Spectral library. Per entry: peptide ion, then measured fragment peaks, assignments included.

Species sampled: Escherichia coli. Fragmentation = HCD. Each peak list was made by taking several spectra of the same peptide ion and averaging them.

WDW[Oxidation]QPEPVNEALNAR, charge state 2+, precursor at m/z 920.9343
129.102, 171 / 130.065, 77 / 130.086, 53 / 136.076, 107 /
147.113, 85 / 159.092, 144 imm W / 169.134, 101 PV-CO internal / 170.060, 48 /
175.087, 406 / 175.119, 236 y1 / 197.128, 72 PV internal / 202.097, 49 /
205.097, 41 / 218.149, 52 / 220.108, 96 / 245.096, 59 /
285.086, 60 / 285.133, 49 / 302.114, 106 b2 / 313.128, 201 /
318.108, 51 DW[Oxidation] internal / 331.140, 157 W[Oxidation]Q internal / 345.222, 55 / 360.196, 69 y3 /
446.165, 50 DW[Oxidation]Q internal / 473.281, 43 y4 / 487.160, 72 / 492.265, 65 y9++ /
504.187, 172 b3 / 521.211, 98 / 544.319, 79 y5 / 550.294, 54 /
615.219, 71 b4-NH3 / 632.244, 79 b4 / 634.829, 57 / 635.331, 74 /
660.338, 49 y12-H2O++ / 673.359, 41 y6 / 737.368, 153 / 761.373, 91 y13-H2O++ /
769.365, 184 / 787.405, 91 y7 / 807.440, 184 / 856.421, 41 /
857.434, 53 / 858.422, 46 / 876.432, 42 / 903.490, 84 /
904.468, 45 / 911.955, 61 / 912.445, 65 / 939.476, 46 /
960.458, 41 / 983.527, 404 y9 / 1030.497, 48 / 1073.551, 48 /
1083.567, 57 / 1112.553, 51 y10 / 1192.580, 41 y11-NH3 / 1209.622, 999 y11 /
1246.630, 46 / 1293.624, 45 / 1320.634, 59 y12-NH3 / 1337.658, 59 y12
Match probability: 95%
Next best: W[Oxidation]DWQPEPVNEALNAR [5%]

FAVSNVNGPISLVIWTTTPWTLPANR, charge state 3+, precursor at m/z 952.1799
219.112, 94 b2 / 229.118, 50 / 284.140, 59 PW internal / 288.135, 42 WT internal /
301.151, 33 VSN internal / 304.273, 35 / 318.182, 37 b3 / 353.160, 36 /
367.177, 71 TPW-H2O internal / 376.186, 62 / 385.188, 39 TPW internal / 440.224, 55 y4-NH3 /
457.252, 439 y4 / 472.281, 168 / 475.253, 41 / 477.760, 118 y8++ /
484.220, 35 / 501.245, 39 b5-H2O / 502.232, 44 b5-NH3 / 519.264, 54 b5 /
534.775, 53 / 543.782, 43 / 570.337, 90 y5 / 585.375, 40 /
591.320, 86 / 600.318, 46 b6-H2O / 618.325, 91 b6 / 649.855, 78 /
664.352, 41 / 671.383, 123 y6 / 693.052, 33 / 732.366, 41 b7 /
769.488, 43 / 789.388, 37 b8 / 819.394, 109 / 840.435, 50 y7-NH3 /
857.455, 59 y7 / 937.491, 46 y8-NH3 / 954.516, 999 y8 / 959.493, 40 /
961.473, 37 / 982.510, 33 b10-NH3 / 999.516, 36 b10 / 1055.560, 209 y9 /
1068.544, 64 b11-H2O / 1086.546, 46 b11 / 1156.614, 225 y10 / 1158.608, 33 /
1159.610, 55 / 1181.621, 41 b12-H2O / 1199.632, 48 b12 / 1230.651, 53 /
1257.662, 188 y11 / 1280.699, 37 b13-H2O / 1281.670, 40 b13-NH3 / 1283.721, 37 /
1298.726, 73 b13 / 1299.691, 63 / 1411.774, 59 b14 / 1412.780, 61 b14 isotope /
1429.737, 50 / 1443.740, 137 y12 / 1445.733, 47 / 1556.802, 61 y13
Match probability: 90%

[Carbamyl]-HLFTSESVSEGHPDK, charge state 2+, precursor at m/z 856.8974
129.103, 263 y1-H2O / 131.101, 149 / 147.113, 349 y1 / 153.078, 485 a1 /
175.120, 187 / 181.074, 871 b1 / 215.532, 320 / 223.156, 272 /
228.134, 165 / 249.137, 172 / 251.151, 509 / 294.158, 841 b2 /
314.171, 445 / 359.194, 656 y3 / 368.197, 167 / 396.205, 384 /
398.217, 155 / 416.290, 253 / 481.263, 138 / 553.276, 195 y5 /
640.331, 254 / 769.347, 374 y7 / 826.367, 163 / 835.399, 543 /
839.513, 269 / 840.495, 999 / 848.383, 211 precursor-NH3++ / 868.424, 184 y8 /
944.549, 312 / 955.442, 271 y9 / 997.459, 240 / 1171.516, 419 y11 /
1272.574, 673 y12 / 1419.635, 678 y13 / 1532.702, 337 y14
Match probability: 99%